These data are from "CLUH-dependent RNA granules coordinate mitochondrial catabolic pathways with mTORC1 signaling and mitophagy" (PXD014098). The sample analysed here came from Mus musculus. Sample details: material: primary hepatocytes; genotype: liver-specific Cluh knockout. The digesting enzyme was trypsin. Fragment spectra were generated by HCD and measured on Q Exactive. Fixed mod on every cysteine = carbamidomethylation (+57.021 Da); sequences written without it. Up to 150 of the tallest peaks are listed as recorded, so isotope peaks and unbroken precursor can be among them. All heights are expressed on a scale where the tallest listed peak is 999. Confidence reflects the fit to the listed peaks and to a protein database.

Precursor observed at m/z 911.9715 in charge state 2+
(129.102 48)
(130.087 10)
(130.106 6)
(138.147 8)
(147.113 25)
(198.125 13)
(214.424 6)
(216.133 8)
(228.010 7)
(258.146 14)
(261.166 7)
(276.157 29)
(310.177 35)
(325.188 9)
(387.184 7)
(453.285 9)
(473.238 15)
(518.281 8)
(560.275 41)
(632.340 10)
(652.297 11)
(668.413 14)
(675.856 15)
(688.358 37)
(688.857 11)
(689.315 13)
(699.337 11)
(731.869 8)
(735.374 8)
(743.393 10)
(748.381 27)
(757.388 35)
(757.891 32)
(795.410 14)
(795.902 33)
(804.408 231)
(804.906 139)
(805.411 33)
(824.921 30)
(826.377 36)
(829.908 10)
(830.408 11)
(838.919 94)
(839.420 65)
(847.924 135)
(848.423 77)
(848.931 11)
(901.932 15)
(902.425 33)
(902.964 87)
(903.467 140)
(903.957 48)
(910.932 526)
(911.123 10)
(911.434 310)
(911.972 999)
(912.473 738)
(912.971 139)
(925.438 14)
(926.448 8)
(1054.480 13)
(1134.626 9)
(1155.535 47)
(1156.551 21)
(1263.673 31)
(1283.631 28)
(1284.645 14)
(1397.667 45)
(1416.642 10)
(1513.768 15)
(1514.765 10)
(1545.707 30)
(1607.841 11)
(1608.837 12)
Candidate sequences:
* KSPLNKTEVHESYYK (0.99)
Modifications: none; Cleavages seen: 13 of 14; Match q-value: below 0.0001; Measured neutral mass: 1821.928 Da; Residues the ladder does not order: P3-L4
What each peak is: y1-H2O 129.102, y1-NH3 130.087, y1-H2O iso1 130.106, y1 147.113, b2-H2O 198.125, b2 216.133, y2 310.177, int. PLN 325.188, int. PLNK 453.285, y3 473.238, y4 560.275, b11++ 632.340, b6 668.413, b12++ 675.856, y5 689.315, y11++ 699.337, b13-H2O++ 748.381, b13++ 757.388, b13++ iso1 757.891, y13-H2O++ 795.410, y13-NH3++ 795.902, y13++ 804.408, y13++ iso1 804.906, y13++ iso2 805.411, y6 826.377, b14-H2O++ 829.908, b14-H2O++ iso1 830.408, b14++ 838.919, b14++ iso1 839.420, y14++ 847.924, y14++ iso1 848.423, y14++ iso2 848.931, prec-H2O++ 902.964, prec-NH3++ 903.467, prec++ 911.972, prec++ iso1 912.473, prec++ iso2 912.971, y7 925.438, y7 iso1 926.448, y8 1054.480, b10 1134.626, y9 1155.535, b11 1263.673, y10 1283.631, y10 iso1 1284.645, y11 1397.667, b13 1513.768, b13 iso1 1514.765